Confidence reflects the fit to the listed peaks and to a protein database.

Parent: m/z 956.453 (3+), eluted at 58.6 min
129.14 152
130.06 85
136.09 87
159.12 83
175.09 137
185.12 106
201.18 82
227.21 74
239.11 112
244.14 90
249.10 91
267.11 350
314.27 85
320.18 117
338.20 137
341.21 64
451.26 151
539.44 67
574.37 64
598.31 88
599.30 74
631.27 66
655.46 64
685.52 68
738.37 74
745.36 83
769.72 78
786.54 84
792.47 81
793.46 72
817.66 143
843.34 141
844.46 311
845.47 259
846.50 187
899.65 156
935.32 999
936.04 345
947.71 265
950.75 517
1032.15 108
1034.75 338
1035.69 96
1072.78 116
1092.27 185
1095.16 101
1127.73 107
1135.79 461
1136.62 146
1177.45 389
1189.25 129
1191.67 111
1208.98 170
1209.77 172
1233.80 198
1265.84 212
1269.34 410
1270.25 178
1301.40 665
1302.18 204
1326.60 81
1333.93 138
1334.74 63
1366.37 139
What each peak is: y1 at 175.09, y13++ at 745.36, y15++ at 817.66, y19++ at 1034.75, y20++ at 1092.27, y21++ at 1135.79, y22++ at 1208.98, y23++ at 1265.84, y23+++ at 844.46, y24++ at 1301.40, b2 at 267.11, b3 at 338.20, b4 at 451.26, b5 at 598.31, b6 at 685.52, b22+++ at 792.47, y15-H2O+++ at 539.44, b2-H2O at 249.10, b3-H2O at 320.18, a2 at 239.11, p-H2O+++ at 950.75, immonium Y at 136.09
Match: HEALM[Oxidation]SDLSAYGSSIQALREQAQSCR
Probability correct: 90%
Could also be: n/a
Mods: oxidation on M5
Theoretical neutral mass: 2866.3338 Da
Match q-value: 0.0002
Protein: Spectrin alpha chain, non-erythrocytic 1 (Sptan1, P16546)
Position in protein: 932-957
Taxon: Mus musculus
Measured neutral mass: 2866.337 Da
Order not fixed by the main ion series: H1-E2, L8-Y11, G12-S13, S14-A22, Q23-C25

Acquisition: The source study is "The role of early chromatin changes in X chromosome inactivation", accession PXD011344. Sample species: Mus musculus. The sample: strain: TX1072 female embryonic stem cell line or derived clone; material: embryonic stem cell nuclear extract; extract: anti-FLAG immunoprecipitation, on-bead digest. Proteins were proteolysed with trypsin. MS instrument: Orbitrap Fusion | fragmentation: HCD. Fragment masses are of low resolution, good to about 0.5 m/z.